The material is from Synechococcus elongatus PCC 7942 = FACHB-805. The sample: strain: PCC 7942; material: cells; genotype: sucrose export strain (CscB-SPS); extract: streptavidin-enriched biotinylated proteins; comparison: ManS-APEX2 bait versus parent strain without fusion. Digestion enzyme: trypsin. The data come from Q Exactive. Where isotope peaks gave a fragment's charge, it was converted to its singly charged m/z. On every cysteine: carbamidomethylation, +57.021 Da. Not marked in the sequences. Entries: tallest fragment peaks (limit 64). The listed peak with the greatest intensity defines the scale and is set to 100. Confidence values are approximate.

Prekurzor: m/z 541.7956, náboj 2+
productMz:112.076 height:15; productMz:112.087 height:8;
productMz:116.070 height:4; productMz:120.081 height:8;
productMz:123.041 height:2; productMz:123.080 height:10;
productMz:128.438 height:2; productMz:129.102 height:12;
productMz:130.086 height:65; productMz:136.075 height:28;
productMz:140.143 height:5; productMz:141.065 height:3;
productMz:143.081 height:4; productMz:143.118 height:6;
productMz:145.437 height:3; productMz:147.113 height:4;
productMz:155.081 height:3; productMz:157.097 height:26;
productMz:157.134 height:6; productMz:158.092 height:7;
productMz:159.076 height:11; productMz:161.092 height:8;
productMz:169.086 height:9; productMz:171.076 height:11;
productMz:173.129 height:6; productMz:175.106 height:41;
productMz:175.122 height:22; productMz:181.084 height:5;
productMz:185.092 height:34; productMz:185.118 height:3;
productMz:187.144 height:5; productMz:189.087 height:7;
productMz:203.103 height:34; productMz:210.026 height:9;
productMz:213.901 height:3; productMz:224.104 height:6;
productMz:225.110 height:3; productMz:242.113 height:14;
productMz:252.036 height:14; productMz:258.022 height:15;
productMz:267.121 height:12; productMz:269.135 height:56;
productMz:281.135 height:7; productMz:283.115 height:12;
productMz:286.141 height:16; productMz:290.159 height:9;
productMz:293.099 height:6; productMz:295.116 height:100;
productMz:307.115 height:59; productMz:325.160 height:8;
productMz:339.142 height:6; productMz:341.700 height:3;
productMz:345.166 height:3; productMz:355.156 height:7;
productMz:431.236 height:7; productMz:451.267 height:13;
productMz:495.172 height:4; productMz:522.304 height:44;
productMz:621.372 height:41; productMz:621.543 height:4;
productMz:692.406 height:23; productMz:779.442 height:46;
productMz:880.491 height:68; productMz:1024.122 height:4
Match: TTTSAVAYLR (0.99)
Modified residues: none
Precursor mass error: -0.1 ppm
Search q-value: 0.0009
Measured neutral mass: 1081.577 Da
Assigned peaks:
112.087: immonium R-NH3
136.075: immonium Y
141.065: int(SA-H2O)
158.092: y1-NH3
159.076: int(SA)
161.092: int(TS-CO)
171.076: int(TS-H2O)
175.106: a2
175.122: y1
185.092: b2-H2O
189.087: int(TS)
203.103: b2
286.141: b3-H2O
451.267: y3
522.304: y4
621.372: y5
692.406: y6
779.442: y7
880.491: y8